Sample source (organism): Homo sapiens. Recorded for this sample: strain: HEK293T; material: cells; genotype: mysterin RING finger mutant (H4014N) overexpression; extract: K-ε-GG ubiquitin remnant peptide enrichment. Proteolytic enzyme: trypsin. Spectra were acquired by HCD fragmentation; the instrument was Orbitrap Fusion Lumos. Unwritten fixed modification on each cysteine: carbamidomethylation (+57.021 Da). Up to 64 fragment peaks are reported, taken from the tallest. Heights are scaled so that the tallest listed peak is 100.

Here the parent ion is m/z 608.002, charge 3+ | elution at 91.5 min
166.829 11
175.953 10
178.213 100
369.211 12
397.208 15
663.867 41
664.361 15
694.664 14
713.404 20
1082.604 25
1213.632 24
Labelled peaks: {"y11^2": 663.867, "y9": 1082.604, "y10": 1213.632, "y12^2": 713.404, "b4": 397.208}
Rank 1: [Gln->pyro-Glu]-QSVVVLMGSLAK[GG]HLDK (confidence 80%) / [Gln->pyro-Glu]-QSVVVLMGSLAKHLDK[GG] (confidence 10%)
The site of the modification is ambiguous.
Species: Homo sapiens
Neutral mass: 1820.984 Da